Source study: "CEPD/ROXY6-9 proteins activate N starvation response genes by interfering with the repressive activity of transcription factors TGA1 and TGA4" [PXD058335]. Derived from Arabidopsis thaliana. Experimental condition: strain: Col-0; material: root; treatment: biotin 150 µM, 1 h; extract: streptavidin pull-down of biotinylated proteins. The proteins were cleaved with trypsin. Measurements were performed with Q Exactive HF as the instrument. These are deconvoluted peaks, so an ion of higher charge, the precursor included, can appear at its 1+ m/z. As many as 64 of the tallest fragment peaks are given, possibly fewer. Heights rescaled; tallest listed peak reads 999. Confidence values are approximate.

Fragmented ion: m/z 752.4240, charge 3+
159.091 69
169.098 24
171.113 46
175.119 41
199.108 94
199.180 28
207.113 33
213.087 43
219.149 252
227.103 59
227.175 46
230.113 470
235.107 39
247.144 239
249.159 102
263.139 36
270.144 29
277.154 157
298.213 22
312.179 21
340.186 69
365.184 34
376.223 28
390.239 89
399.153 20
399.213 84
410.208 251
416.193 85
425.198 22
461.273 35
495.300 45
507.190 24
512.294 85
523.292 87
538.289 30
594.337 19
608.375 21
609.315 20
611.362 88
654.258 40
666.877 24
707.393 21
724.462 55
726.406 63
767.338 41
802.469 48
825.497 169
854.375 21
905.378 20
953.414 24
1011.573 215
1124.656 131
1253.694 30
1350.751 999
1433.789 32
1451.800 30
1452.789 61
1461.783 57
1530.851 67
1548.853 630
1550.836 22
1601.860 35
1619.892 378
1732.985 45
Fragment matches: 1350.75 -> y_11; 1548.85 -> y_13; 1619.89 -> y_14; 219.15 -> a_2; 410.21 -> b_3; 247.14 -> b_2; 1011.57 -> y_8; 825.50 -> y_7; 277.15 -> int. YL; 1124.66 -> y_9; 249.16 -> int. YL-CO; 199.11 -> int. PT; 390.24 -> int. YLL; 611.36 -> y_5; 523.29 -> b_4; 512.29 -> y_4; 399.21 -> y_3; 340.19 -> int. PEL; 159.09 -> imm W; 1530.85 -> y_13-H2O; 726.41 -> y_12²⁺; 227.10 -> int. PE; 171.11 -> int. PT-CO; 227.18 -> int. LL; 495.30 -> a_4; 1732.99 -> y_15; 175.12 -> y_1; 263.14 -> int. VY; 461.27 -> int. YLLA; 1433.79 -> y_12-H2O; 1253.69 -> y_10; 538.29 -> int. PTPEL; 1451.80 -> y_12; 270.14 -> int. APT; 199.18 -> int. LL-CO; 376.22 -> int. VYL; 666.88 -> y_11-H2O²⁺; 169.10 -> int. AP; 298.21 -> int. LLA; 312.18 -> y_2; 594.34 -> y_5-NH3
What it could be:
#1 FVYLLAPTPELWTLVLSHR: 99%
Modifications: none
Calculated mass: 2254.2514 Da
Precursor error: -0.5 ppm
Backbone bonds with an ion: 16 of 18
Observed mass: 2254.250 Da
Residues the ladder does not order: F1-V2, T13-L14